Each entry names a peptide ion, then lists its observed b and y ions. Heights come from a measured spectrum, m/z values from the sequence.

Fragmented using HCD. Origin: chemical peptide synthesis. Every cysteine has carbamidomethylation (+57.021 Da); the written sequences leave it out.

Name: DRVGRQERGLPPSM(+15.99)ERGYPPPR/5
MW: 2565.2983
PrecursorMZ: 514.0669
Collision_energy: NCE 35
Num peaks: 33
175.119 785 y1
233.642 332 y4++
272.135 84 b2
272.172 238 y2
292.667 226 b5++
333.181 242 b8+++
352.188 369 b9+++
356.696 48 b6++
369.224 537 y3
389.883 309 b10+++
421.217 85 b7++
421.735 210 y7++
422.234 451 b11+++
454.585 87 b12+++
466.277 999 y4
467.231 129 y12+++
483.595 156 b13+++
486.257 261 y8++
527.779 266 b9++
532.607 54 b14+++
559.774 165 y9++
575.621 106 b15+++
575.967 113 y15+++
584.321 102 b10++
603.290 189 y10++
629.341 107 y5
651.817 474 y11++
661.667 61 y17+++
686.362 394 y6
700.343 183 y12++
701.017 103 b18+++
724.889 74 b13++
785.396 52 y14++

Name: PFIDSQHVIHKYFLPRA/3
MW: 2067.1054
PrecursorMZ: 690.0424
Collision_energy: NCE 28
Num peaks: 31
245.128 530 b2
343.209 51 y3
358.213 79 b3
413.198 41 b7++
447.763 54 y7++
456.293 33 y4
462.732 45 b8++
473.239 115 b4
516.293 147 y8++
572.835 54 y9++
587.804 79 b10++
603.361 105 y5
622.369 49 y10++
651.851 208 b11++
690.899 168 y11++
733.383 46 b12++
754.928 39 y12++
766.425 314 y6
798.444 299 y13++
825.389 53 b7
855.957 647 y14++
863.459 31 b14++
894.520 120 y7
912.499 999 y15++
924.457 49 b8
986.034 413 y16++
1031.578 115 y8
1037.542 56 b9
1144.663 90 y9
1174.600 34 b10
1243.731 25 y10

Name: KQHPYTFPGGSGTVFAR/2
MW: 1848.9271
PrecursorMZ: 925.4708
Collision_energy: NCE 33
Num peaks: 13
175.119 90 y1
257.161 155 b2
394.220 546 b3
728.865 59 y14++
797.394 183 y15++
861.423 61 y16++
902.452 80 b7
948.490 688 y10
1095.558 165 y11
1196.606 220 y12
1359.669 174 y13
1456.722 999 y14
1457.717 599 b14

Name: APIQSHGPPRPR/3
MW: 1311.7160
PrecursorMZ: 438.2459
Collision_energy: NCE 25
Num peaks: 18
169.097 197 b2
175.119 16 y1
272.172 15 y2
282.181 42 b3
311.693 33 y5++
340.204 90 y6++
408.733 84 y7++
410.240 31 b4
428.273 6 y3
443.233 6 b9++
452.249 417 y8++
516.278 882 y9++
525.326 7 y4
572.820 999 y10++
621.347 254 y11++
634.331 14 b6
679.400 10 y6
691.352 13 b7

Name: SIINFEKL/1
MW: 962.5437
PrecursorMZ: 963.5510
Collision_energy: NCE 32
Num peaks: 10
201.123 999 b2
260.197 754 y2
314.207 466 b3
389.239 232 y3
428.250 504 b4
536.308 399 y4
575.319 478 b5
650.351 430 y5
763.435 245 y6
832.456 136 b7

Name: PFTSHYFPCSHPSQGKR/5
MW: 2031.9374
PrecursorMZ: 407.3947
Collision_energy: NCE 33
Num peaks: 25
175.119 590 y1
245.128 114 b2
285.637 65 b5++
303.214 45 y2
336.693 509 y6++
346.176 56 b3
360.235 191 y3
367.169 108 b6++
385.189 252 y10+++
405.222 114 y7++
448.738 83 y8++
488.294 138 y4
489.229 105 b8++
528.754 259 y9++
534.253 125 y13+++
570.267 191 b5
575.326 385 y5
577.280 615 y10++
596.946 58 y15+++
650.814 143 y11++
672.379 999 y6
733.330 146 b6
809.438 71 y7
880.399 64 b7
896.470 135 y8

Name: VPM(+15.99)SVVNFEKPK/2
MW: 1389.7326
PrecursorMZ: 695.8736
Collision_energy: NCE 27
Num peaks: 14
147.113 32 y1
197.128 44 b2
244.166 232 y2
372.261 64 y3
431.196 55 b4
524.295 43 y9++
530.264 67 b5
597.813 100 y10++
646.339 999 y11++
762.414 60 y6
861.483 131 y7
1047.583 114 y9
1147.582 49 b10
1194.619 109 y10